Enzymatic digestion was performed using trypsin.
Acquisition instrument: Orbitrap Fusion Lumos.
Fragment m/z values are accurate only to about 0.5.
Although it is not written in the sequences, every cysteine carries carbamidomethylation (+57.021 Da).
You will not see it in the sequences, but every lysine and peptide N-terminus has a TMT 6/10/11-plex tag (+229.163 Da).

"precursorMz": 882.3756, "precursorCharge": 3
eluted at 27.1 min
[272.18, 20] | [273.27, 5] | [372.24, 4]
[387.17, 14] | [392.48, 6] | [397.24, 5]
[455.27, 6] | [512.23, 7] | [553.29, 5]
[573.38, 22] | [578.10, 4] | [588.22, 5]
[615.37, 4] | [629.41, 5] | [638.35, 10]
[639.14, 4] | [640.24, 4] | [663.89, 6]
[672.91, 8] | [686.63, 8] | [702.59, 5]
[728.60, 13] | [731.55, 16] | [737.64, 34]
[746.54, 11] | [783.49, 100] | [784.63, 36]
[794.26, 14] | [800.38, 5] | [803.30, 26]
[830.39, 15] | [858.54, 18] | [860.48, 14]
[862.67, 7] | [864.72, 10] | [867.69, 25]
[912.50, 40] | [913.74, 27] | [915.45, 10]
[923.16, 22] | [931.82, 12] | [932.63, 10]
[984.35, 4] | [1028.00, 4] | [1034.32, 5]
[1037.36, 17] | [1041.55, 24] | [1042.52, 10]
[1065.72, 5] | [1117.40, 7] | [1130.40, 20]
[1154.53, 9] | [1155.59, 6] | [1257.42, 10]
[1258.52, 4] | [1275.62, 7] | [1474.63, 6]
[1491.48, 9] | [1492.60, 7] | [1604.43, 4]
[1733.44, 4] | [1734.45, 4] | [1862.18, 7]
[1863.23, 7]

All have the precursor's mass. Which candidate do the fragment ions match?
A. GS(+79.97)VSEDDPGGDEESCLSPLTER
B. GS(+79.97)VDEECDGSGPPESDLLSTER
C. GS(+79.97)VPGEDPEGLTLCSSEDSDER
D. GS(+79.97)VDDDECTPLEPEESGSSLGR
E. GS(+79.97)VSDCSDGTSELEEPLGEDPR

E, that is, GS(+79.97)VSDCSDGTSELEEPLGEDPR. Matched b and y fragment ions: 6 for A, 4 for B, 1 for C, 4 for D and 18 for E.

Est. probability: 0.85
Not ruled out: GSVS(+79.97)DCSDGTSELEEPLGEDPR (0.10)
Peak annotations, assuming the first:
  783.49 y7
  912.50 y8
  784.63 y7 13C
  737.64 b12-H2O++
  803.30 b13++
  867.69 b14++
  1041.55 y9
  573.38 y5
  923.16 b15-H2O++
  272.18 y2
  1130.40 b19++
  858.54 b14-H2O++
  1037.36 b17++
  387.17 y3
  931.82 b15++ or b16-H3PO4++
  746.54 b12++
  638.35 b10++
  915.45 b6
  1257.42 b10-H2O
  1042.52 y9 13C
  1491.48 b12
  1154.53 y10
  672.91 b11-H2O++
  1117.40 b8
  1492.60 b12 13C
  1275.62 b10
  392.48 y7++
  455.27 b3-H3PO4
  1155.59 y10 13C
  553.29 b3
  1065.72 b18++
  640.24 b4
  1028.00 b17-H2O++
  1258.52 b10-H2O 13C
  984.35 b7-H2O